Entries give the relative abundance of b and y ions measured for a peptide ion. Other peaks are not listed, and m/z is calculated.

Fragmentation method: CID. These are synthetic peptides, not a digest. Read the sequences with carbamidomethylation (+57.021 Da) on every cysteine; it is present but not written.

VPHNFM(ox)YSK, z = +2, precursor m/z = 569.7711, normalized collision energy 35
-----
197.128 [7] [b(2)]
234.145 [6] [y(2)]
298.153 [2] [b(5)++]
334.187 [9] [b(3)]
346.160 [2] [y(5)++]
371.671 [2] [b(6)++]
397.208 [8] [y(3)]
403.181 [3] [y(6)++]
448.230 [6] [b(4)]
453.202 [6] [b(7)++]
471.711 [1000] [y(7)++]
496.718 [7] [b(8)++]
520.237 [181] [y(8)++]
544.244 [10] [y(4)]
595.299 [3] [b(5)]
691.312 [19] [y(5)]
742.334 [7] [b(6)]
805.355 [51] [y(6)]
905.397 [4] [b(7)]
942.414 [37] [y(7)]
992.429 [13] [b(8)]
1039.467 [3] [y(8)]
-----

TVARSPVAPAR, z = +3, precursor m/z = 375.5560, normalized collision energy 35
-----
172.108 [27] [y(3)++]
175.119 [9] [y(1)]
201.123 [182] [b(2)]
207.627 [26] [y(4)++]
214.634 [1] [b(4)++]
246.156 [14] [y(2)]
257.161 [1] [y(5)++]
258.150 [1] [b(5)++]
272.160 [3] [b(3)]
305.687 [9] [y(6)++]
306.677 [19] [b(6)++]
343.209 [122] [y(3)]
349.203 [2] [y(7)++]
356.211 [67] [b(7)++]
391.730 [56] [b(8)++]
414.246 [112] [y(4)]
427.254 [10] [y(8)++]
428.262 [4] [b(4)]
440.256 [1] [b(9)++]
462.772 [1000] [y(9)++]
475.775 [1] [b(10)++]
512.307 [43] [y(10)++]
513.314 [17] [y(5)]
515.294 [6] [b(5)]
610.367 [3] [y(6)]
612.346 [5] [b(6)]
697.399 [1] [y(7)]
711.415 [12] [b(7)]
782.452 [9] [b(8)]
-----

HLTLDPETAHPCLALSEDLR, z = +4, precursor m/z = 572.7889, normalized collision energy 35
-----
175.119 [14] [y(1)]
202.119 [5] [y(3)++]
233.145 [13] [b(4)++]
251.150 [28] [b(2)]
288.203 [144] [y(2)]
290.658 [16] [b(5)++]
310.156 [103] [y(5)++]
339.184 [20] [b(6)++]
352.198 [13] [b(3)]
366.698 [101] [y(6)++]
402.217 [25] [y(7)++]
403.230 [123] [y(3)]
437.556 [9] [y(11)+++]
454.230 [36] [b(8)++]
458.215 [46] [b(12)+++]
458.759 [56] [y(8)++]
461.235 [19] [y(12)+++]
465.282 [33] [b(4)]
494.917 [24] [y(13)+++]
495.910 [120] [b(13)+++]
532.273 [177] [y(4)]
557.284 [292] [b(15)+++]
558.278 [134] [b(10)++]
580.309 [192] [b(5)]
586.294 [169] [b(16)+++]
587.300 [70] [y(10)++]
606.804 [21] [b(11)++]
608.625 [26] [y(16)+++]
619.305 [452] [y(5)]
629.309 [51] [b(17)+++]
646.319 [27] [y(17)+++]
655.830 [16] [y(11)++]
667.651 [25] [b(18)+++]
677.362 [18] [b(6)]
686.819 [159] [b(12)++]
691.348 [58] [y(12)++]
705.346 [26] [b(19)+++]
717.697 [35] [y(19)+++]
732.389 [208] [y(6)]
741.872 [91] [y(13)++]
743.361 [190] [b(13)++]
778.880 [1000] [b(14)++]
803.426 [44] [y(7)]
806.393 [36] [y(14)++]
806.404 [36] [b(7)]
835.422 [334] [b(15)++]
854.920 [24] [y(15)++]
878.938 [8] [b(16)++]
907.452 [5] [b(8)]
912.433 [1] [y(16)++]
916.510 [13] [y(8)]
943.459 [9] [b(17)++]
978.489 [7] [b(9)]
1000.973 [13] [b(18)++]
1076.541 [4] [y(9)]
1115.548 [2] [b(10)]
-----